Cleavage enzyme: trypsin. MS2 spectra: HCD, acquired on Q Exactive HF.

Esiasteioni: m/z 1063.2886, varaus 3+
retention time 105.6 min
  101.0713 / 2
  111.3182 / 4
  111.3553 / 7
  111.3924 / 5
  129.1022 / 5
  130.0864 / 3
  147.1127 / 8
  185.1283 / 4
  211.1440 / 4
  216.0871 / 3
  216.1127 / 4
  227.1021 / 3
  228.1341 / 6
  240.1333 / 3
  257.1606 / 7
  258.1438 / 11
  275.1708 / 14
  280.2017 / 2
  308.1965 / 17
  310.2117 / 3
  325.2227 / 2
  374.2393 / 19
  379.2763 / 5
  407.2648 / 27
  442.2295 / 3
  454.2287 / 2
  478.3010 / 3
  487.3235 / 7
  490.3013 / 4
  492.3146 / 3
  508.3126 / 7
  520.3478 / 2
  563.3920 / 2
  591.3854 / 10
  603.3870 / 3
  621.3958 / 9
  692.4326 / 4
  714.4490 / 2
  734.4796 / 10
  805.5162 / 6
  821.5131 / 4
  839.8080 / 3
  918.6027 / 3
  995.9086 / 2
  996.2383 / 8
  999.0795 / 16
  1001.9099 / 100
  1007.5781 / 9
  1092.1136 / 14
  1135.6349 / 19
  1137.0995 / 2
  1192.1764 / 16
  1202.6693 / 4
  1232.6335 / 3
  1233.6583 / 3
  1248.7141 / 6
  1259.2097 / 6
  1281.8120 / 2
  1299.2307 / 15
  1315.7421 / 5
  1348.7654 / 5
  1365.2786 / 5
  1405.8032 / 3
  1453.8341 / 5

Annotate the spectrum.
{"101.0713": "imm. Q", "129.1022": "y(1)-H2O", "130.0864": "y(1)-NH3", "147.1127": "y(1)", "185.1283": "b(2)", "257.1606": "y(2)-H2O", "258.1438": "y(2)-NH3", "275.1708": "y(2)", "308.1965": "internal-PPL", "310.2117": "internal-PLV", "374.2393": "y(3)", "407.2648": "internal-PPLV", "454.2287": "internal-PEVQ", "487.3235": "y(4)", "492.3146": "b(5)", "508.3126": "internal-PPLVT", "563.3920": "a(6)", "591.3854": "b(6)", "621.3958": "internal-PPLVTL", "692.4326": "b(7)", "714.4490": "y(6)", "805.5162": "b(8)", "918.6027": "b(9)", "999.0795": "y(17)^2+", "1001.9099": "y(27)^3+", "1092.1136": "y(19)^2+", "1135.6349": "y(20)^2+", "1192.1764": "y(21)^2+", "1248.7141": "y(22)^2+", "1299.2307": "y(23)^2+", "1348.7654": "y(24)^2+", "1453.8341": "y(26)^2+"}

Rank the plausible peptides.
  LAPPLVTLLSGEPEVQYVALRNINLIVQK, 99%